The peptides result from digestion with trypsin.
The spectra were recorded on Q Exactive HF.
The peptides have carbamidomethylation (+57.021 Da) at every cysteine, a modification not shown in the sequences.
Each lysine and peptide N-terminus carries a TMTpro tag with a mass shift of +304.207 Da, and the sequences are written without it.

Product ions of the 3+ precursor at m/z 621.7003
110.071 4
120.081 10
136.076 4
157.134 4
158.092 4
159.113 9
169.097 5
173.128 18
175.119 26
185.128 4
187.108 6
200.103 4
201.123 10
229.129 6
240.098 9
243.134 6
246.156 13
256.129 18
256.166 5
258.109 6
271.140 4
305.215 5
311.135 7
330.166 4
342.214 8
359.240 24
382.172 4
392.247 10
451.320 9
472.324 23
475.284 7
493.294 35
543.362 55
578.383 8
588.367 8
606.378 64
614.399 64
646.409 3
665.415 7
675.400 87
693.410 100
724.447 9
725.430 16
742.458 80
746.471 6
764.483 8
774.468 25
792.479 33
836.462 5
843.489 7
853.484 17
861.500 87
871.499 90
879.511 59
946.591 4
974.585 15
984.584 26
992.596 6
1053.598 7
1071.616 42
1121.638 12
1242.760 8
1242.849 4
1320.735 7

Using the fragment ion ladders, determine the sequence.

For the precursor at m/z 621.7003 in charge state 3+, the neutral mass is 1862.079 Da.

y series, reading in from the C-terminus, initial value water plus a proton (19.018):
y1 175.119: +156.101 = R
y2 246.156: +71.037 = A
y3 359.240: +113.084 = L/I
y4 472.324: +113.084 = L/I
y5 543.362: +71.038 = A
y6 614.399: +71.037 = A
y7 742.458: +128.059 = Q
y8 871.499: +129.041 = E
y9 984.584: +113.085 = L/I
y10 1071.616: +87.032 = S
The last y ion falls 791.47 short of MH+, which corresponds to an unresolved gap

For the b series, read from the N-terminus and start from a proton (1.007):
b1 392.247: +391.240 = S with the terminal +304.21
b2 493.294: +101.047 = T
b3 606.378: +113.084 = L/I
b4 693.410: +87.032 = S
b5 792.479: +99.069 = V
b6 879.511: +87.032 = S
b7 992.596: +113.085 = L/I
b8 1121.638: +129.042 = E
b10 1320.735: +199.097 = a gap that could be A + Q

The peptide matched here is STLSVSLEQAAILAR; its mass is calculated as 1862.080 Da. These steps cannot tell L from I.

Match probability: 99%
Labelled peaks:
- b4+, 693.410
- y8+, 871.499
- b4-H2O+, 675.400
- b6-H2O+, 861.500
- y7+, 742.458
- b3+, 606.378
- y6+, 614.399
- b6+, 879.511
- y5+, 543.362
- y10+, 1071.616
- b2+, 493.294
- b5+, 792.479
- y1+, 175.119
- y9+, 984.584
- b5-H2O+, 774.468
- y3+, 359.240
- y4+, 472.324
- internal LS-CO, 173.128
- y8-H2O+, 853.484
- y7-NH3+, 725.430
- b7-H2O+, 974.585
- y2+, 246.156
- b8+, 1121.638
- internal LS, 201.123
- b1+, 392.247
- internal EQ-H2O, 240.098
- internal SV-CO, 159.113
- a3+, 578.383
- b3-H2O+, 588.367
- a5+, 764.483
- y3-NH3+, 342.214
- b10+, 1320.735
- y10-H2O+, 1053.598
- b2-H2O+, 475.284
- a4+, 665.415
- y2-NH3+, 229.129
- b7+, 992.596
- internal LE, 243.134
- internal SV, 187.108
- internal EQ, 258.109
- internal AAI, 256.166
- tag ion, 305.215
- internal SV-H2O, 169.097
- y1-NH3+, 158.092
- internal QAA, 271.140
- internal AI, 185.128
- internal SLE, 330.166
- internal QA, 200.103
- internal AI-CO, 157.134